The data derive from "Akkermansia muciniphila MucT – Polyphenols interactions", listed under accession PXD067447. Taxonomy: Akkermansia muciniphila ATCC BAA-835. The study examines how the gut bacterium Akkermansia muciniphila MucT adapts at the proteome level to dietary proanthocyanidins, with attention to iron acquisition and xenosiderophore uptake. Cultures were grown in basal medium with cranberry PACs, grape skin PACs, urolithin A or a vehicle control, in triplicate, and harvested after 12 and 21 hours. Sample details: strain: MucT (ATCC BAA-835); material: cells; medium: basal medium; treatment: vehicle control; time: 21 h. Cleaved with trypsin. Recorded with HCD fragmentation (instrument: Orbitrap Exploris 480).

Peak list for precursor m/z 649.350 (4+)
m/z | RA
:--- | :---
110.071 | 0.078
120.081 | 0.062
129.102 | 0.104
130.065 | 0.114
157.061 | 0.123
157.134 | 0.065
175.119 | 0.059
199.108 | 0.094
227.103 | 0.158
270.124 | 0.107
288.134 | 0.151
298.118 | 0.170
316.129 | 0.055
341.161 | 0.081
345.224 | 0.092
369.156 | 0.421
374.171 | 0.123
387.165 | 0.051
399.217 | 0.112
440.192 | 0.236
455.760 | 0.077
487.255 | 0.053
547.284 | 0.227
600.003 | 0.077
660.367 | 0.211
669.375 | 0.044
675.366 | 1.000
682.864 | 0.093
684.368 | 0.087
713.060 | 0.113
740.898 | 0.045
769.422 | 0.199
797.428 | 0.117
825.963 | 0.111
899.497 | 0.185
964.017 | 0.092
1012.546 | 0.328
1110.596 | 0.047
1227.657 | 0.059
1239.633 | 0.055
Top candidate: EWAAIPEFLGLKEAELHISDAVR - 99%
Intensity explained: 85%
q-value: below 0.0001
Matched peaks: {"175.119": "y1", "345.224": "y3", "547.284": "y5", "660.367": "y6", "797.428": "y7", "399.217": "y7^2", "455.760": "y8^2", "1110.596": "y10", "1239.633": "y11", "684.368": "y12^2", "769.422": "y14^2", "825.963": "y15^2", "899.497": "y16^2", "600.003": "y16^3", "964.017": "y17^2", "1012.546": "y18^2", "675.366": "y18^3", "713.060": "y19^3", "316.129": "b2", "387.165": "b3", "298.118": "b2-18", "369.156": "b3-18", "440.192": "b4-18", "288.134": "a2", "199.108": "int(PE-28)", "227.103": "int(PE)", "374.171": "int(PEF)", "487.255": "int(IPEF)", "110.071": "Imm-H", "120.081": "Imm-F"}